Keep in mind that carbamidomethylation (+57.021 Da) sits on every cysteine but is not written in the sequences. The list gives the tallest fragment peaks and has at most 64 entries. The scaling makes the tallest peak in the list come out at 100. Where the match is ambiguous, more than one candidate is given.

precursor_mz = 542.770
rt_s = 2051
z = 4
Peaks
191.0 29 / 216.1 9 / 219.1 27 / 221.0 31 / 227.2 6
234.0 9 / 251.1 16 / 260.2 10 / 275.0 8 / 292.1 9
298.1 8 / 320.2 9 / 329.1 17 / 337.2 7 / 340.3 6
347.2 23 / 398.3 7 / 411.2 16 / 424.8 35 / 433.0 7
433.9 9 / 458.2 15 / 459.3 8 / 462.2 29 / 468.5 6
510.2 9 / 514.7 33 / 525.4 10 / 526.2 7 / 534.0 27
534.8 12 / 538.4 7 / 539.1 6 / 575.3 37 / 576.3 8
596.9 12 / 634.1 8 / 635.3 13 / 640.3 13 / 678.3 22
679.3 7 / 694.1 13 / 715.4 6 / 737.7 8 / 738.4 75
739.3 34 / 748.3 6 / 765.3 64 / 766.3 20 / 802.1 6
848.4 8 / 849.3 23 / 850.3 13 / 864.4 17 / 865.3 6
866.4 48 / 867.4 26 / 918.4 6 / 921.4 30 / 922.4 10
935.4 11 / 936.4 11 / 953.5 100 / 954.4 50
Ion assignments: 411.2 [y3 +HVR], 640.3 [y5 +ND], 596.9 [y10(2+)], 398.3 [y10(3+)], 802.1 [y13(2+) +ICH], 251.1 [b2 +LH], 340.3 [b5(2+) +EWI], 715.4 [b11(2+)], 765.3 [b12(2+) +V], 849.3 [y7-18], 850.3 [y7-18 13C]
Sequence: LHEWICHPDLQVNDHVR [90%]
Modified residues: only the fixed ones
Theoretical neutral mass: 2167.0381 Da
Intensity explained: 16%
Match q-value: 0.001
Taxon: Homo sapiens
Neutral mass: 2167.051 Da

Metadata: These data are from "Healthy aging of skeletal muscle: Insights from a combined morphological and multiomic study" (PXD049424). The sample material stems from Homo sapiens. Enzymatic digestion was performed using trypsin. Mass spectrometer: Orbitrap Fusion Lumos. Fragmentation method: HCD. Expect fragment mass errors of up to 0.5 m/z.